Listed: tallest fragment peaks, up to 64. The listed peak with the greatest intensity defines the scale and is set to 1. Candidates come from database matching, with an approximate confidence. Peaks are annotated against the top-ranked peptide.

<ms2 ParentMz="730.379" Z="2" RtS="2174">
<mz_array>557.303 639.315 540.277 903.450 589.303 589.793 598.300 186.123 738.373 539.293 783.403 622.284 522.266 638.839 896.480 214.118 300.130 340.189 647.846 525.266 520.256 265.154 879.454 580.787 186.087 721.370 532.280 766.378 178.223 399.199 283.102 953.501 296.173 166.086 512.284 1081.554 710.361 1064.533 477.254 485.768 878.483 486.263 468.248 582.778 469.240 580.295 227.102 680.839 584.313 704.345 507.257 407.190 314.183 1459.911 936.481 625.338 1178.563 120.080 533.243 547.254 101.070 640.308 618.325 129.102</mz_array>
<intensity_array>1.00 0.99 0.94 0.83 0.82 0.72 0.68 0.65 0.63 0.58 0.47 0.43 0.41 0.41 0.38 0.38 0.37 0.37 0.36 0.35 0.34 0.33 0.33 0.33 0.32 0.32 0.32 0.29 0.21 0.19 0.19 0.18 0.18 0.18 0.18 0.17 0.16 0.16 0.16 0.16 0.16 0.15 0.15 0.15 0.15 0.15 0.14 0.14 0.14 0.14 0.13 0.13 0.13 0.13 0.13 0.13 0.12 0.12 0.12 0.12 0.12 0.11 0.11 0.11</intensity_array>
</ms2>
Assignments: 557.303 (b6), 540.277 (b6-NH3), 903.450 (y8), 589.303 (b12-H2O++), 589.793 (b12-NH3++), 598.300 (b12++), 186.123 (internal-GK), 539.293 (b6-H2O), 783.403 (b8), 638.839 (b13-H2O++), 896.480 (b9), 214.118 (internal-NV), 300.130 (internal-GQN), 647.846 (b13++), 525.266 (internal-PELGQ), 265.154 (y2), 879.454 (b9-NH3), 186.087 (b2), 721.370 (p-H2O++), 532.280 (b11-H2O++), 766.378 (b8-NH3), 399.199 (internal-GQNV), 953.501 (b10), 296.173 (b3-H2O), 166.086 (y1), 1081.554 (b11), 1064.533 (b11-NH3), 477.254 (b10++), 878.483 (b9-H2O), 486.263 (b5), 468.248 (b5-H2O), 469.240 (b5-NH3), 227.102 (internal-PE), 507.257 (y4), 314.183 (b3), 936.481 (b10-NH3), 1178.563 (b12-NH3), 120.080 (immonium F), 547.254 (y5-NH3), 101.070 (a1)
Matches:
  QGKTAAPELGQNVF (99%)
Formula: C64H102N18O21; Backbone bonds with an ion: 10 of 13; Observed mass: 1458.743 Da; Residues whose order the peaks leave open: Q1-G2, T4-A5, P7-E8

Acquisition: Conditions of this sample: run type: standard; material: synthetic tryptic peptide pool. Spectra were acquired by HCD fragmentation; the instrument was Orbitrap Fusion ETD. No biological sample was used; the peptides were synthesised.